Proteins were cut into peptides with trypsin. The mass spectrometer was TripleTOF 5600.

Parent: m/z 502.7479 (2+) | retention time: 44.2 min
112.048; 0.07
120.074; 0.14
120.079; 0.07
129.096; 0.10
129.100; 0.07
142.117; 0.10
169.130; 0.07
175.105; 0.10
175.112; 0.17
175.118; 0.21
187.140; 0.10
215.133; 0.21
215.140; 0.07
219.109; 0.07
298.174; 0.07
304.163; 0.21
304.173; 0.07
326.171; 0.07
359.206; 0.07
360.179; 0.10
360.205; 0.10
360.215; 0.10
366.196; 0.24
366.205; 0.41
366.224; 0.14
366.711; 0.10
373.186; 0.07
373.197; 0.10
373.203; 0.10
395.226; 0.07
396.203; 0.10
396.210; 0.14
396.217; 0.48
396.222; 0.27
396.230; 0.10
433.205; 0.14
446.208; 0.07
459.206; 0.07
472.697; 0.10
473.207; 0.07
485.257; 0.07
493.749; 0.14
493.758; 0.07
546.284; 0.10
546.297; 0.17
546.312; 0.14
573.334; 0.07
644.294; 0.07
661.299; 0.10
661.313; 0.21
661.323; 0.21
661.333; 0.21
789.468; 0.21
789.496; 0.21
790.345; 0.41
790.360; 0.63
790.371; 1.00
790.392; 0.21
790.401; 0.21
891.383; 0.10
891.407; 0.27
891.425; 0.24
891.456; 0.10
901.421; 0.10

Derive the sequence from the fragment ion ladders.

Since the precursor at m/z 502.7479 has charge 2+, its neutral mass is 1003.481 Da.

Stepping through the y ions from the C-terminus, beginning from water plus a proton (19.018):
y1 175.118: +156.100 = R
y2 304.163: +129.045 = E
y3 433.205: +129.042 = E
y4 546.284: +113.079 = L/I
y5 661.313: +115.029 = D
y6 790.360: +129.047 = E
y7 891.407: +101.047 = T
How far from the last y ion to MH+? 113.08 = L/I

b ions read from the N-terminal end; the starting point is a proton (1.007):
b2 215.140: +214.133 = a gap, perhaps L/I + T
b4 459.206: +244.066 = a gap, perhaps D + E

Result: LTEDLEER, 1003.482 Da (calculated). Telling L from I takes more than these masses.

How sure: 0.99
Matched peaks: 175.118 y1; 215.140 b2; 304.163 y2; 326.171 b3-18; 433.205 y3; 446.208 y7^2; 459.206 b4; 493.749 prec-18^2; 546.284 y4; 644.294 y5-17; 661.313 y5; 790.360 y6; 891.407 y7